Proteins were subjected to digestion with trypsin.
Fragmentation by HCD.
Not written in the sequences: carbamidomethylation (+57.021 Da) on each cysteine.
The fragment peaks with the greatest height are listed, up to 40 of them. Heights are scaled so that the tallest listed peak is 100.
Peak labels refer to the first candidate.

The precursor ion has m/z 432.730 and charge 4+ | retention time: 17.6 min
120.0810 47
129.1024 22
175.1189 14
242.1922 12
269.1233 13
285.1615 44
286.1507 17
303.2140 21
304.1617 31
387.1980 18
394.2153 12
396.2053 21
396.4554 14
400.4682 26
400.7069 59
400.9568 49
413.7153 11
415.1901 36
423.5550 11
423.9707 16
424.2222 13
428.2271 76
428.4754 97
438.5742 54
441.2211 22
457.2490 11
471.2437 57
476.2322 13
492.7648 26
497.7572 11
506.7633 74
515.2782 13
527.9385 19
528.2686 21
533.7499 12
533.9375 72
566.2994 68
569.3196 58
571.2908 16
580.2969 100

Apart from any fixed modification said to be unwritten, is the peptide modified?
The answer is no.

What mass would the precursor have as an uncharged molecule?
That works out to 1726.891 Da: (m/z − 1.00728) × 4.

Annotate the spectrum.
303.2140 [y2], 569.3196 [y4], 285.1615 [y4++], 394.2153 [y6++], 515.2782 [y8++], 438.5742 [y10+++], 400.4682 [y12++++], 286.1507 [b2], 415.1901 [b3], 471.2437 [b7++], 506.7633 [b8++], 580.2969 [b9++], 387.1980 [b9+++], 527.9385 [b12+++], 129.1024 [y1-H2O], 269.1233 [b2-NH3], 497.7572 [b8-H2O++], 571.2908 [b9-H2O++], 428.2271 [precursor-H2O++++], 428.4754 [precursor-NH3++++], 120.0810 [F immonium], 528.2686 [b12+++ 13C]

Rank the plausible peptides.
EREQRLEAFHERK [confident, 99%]